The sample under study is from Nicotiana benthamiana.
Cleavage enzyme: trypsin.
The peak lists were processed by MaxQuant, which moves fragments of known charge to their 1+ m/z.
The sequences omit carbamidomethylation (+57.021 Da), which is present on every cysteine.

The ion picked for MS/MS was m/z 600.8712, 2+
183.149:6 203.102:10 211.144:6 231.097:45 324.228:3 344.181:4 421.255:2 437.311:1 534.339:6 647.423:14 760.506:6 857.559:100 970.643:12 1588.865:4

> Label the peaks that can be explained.
- int. IP-28, 183.149
- a(2), 203.102
- int. IP, 211.144
- b(2), 231.097
- int. IPI, 324.228
- b(3), 344.181
- y(3), 421.255
- int. IPII, 437.311
- y(4), 534.339
- y(5), 647.423
- y(6), 760.506
- y(7), 857.559
- y(8), 970.643

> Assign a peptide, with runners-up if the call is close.
TEIPIIIVFR (confidence 0.99)

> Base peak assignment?
The annotation at m/z 857.559 is y(7), which stands for the last 7 residues (PIIIVFR), charge 1+.